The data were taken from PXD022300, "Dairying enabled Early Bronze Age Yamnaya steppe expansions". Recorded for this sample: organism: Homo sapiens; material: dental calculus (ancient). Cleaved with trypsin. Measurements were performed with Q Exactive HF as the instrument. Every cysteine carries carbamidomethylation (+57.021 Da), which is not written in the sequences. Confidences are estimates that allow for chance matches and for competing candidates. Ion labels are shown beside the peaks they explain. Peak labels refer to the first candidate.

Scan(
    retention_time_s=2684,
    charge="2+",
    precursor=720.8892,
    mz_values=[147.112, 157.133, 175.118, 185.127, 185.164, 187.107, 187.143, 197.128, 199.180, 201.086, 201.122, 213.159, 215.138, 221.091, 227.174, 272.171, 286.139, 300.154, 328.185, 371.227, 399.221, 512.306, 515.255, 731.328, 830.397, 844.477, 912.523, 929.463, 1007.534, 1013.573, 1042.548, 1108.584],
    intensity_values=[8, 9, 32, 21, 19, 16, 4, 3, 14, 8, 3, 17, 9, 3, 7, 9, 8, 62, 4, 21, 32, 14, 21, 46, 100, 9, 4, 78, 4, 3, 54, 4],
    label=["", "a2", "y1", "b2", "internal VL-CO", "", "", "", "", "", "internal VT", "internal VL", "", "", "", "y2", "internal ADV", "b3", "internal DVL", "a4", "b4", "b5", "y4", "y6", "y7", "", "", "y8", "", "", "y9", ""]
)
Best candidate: LADVLVVTDENPR
Probability: 99%
PTMs: none
Molecular formula: C62H105N17O22
Precursor mass error: +1.3 ppm
Matched intensity: 85%
Backbone bonds with an ion: 9 of 12
Neutral mass: 1439.764 Da
Order not shown by the fragments: L1-A2, T8-D9, E10-N11